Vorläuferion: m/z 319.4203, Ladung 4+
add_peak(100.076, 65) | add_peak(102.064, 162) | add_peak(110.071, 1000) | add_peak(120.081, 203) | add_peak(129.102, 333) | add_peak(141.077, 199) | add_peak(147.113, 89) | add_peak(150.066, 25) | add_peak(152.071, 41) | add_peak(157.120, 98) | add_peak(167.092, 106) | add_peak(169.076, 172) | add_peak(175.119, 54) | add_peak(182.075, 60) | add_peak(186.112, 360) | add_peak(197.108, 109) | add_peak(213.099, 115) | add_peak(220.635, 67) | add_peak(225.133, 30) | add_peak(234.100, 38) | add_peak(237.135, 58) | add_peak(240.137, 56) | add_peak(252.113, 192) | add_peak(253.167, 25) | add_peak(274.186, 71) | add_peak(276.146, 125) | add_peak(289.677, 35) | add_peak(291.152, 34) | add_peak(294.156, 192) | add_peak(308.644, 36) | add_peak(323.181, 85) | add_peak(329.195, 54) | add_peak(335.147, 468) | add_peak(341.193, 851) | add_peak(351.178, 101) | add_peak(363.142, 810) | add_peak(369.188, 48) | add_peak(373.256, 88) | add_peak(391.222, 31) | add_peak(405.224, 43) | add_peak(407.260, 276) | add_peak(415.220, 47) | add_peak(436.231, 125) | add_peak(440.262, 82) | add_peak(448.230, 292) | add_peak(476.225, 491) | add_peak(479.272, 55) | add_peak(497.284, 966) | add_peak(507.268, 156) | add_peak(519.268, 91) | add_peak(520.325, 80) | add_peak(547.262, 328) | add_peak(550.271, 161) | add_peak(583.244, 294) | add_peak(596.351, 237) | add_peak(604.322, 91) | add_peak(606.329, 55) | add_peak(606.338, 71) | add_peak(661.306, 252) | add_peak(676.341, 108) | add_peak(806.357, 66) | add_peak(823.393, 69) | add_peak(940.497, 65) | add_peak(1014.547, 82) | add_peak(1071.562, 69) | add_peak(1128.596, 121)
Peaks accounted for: 147.113 (y(1)), 341.193 (y(3)), 440.262 (y(4)), 220.635 (y(4)^2+), 497.284 (y(5)), 596.351 (y(6)), 391.222 (y(8)^2+), 129.102 (y(1)-H2O), 323.181 (y(3)-H2O), 1014.547 (y(10)-NH3), 1071.562 (y(11)-NH3), 1128.596 (y(12)-NH3), 363.142 (b(4)-H2O), 182.075 (b(4)-H2O^2+), 476.225 (b(5)-H2O), 547.262 (b(6)-H2O), 661.306 (b(7)-H2O), 237.135 (int. VH), 294.156 (int. GVH), 351.178 (int. GVHG), 436.231 (int. HLAN), 110.071 (imm(H))
Putative peptide: EGGHLANVGVHGK
Estimated confidence: high, 99%
Mass error: -0.5 ppm
Matched intensity: 56%
Bond coverage: 6 of 12
Neutral mass: 1273.652 Da
Residues whose order the peaks leave open: E1-L5, A6-N7, H11-G12

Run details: The protein sample was treated with trypsin for digestion.